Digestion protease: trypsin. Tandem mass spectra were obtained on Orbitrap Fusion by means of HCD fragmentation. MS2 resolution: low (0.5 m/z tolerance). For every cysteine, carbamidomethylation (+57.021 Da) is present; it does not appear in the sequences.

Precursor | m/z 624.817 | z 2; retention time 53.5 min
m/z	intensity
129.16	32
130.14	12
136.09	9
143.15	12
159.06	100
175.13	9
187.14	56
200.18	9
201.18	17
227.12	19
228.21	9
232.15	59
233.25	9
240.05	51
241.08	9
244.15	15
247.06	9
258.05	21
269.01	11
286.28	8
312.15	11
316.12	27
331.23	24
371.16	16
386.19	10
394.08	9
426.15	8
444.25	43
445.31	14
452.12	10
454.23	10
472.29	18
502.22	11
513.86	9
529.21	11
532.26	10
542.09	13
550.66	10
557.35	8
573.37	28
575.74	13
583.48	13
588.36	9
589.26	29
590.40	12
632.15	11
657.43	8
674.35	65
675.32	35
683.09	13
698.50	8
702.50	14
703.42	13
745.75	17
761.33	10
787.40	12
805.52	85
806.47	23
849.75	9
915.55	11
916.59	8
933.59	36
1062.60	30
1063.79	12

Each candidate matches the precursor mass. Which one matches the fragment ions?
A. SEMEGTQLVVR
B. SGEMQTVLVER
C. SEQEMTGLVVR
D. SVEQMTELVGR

D fits best. Counting the matched b and y ions gives 1 for A, 1 for B, 1 for C and 13 for D.

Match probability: 0.99
Interpreted peaks:
y1	175.13
y2	232.15
y3	331.23
y5	573.37
y6	674.35
y7	805.52
y8	933.59
y9	1062.60
b2	187.14
b3	316.12
y6-NH3	657.43
y8-H2O	915.55
b4-H2O	426.15
b5-H2O	557.35
a2	159.06
b4 or y4	444.25
b7-H2O or y7-H2O	787.40
y6 M+1	675.32
y7 M+1	806.47
y9 M+1	1063.79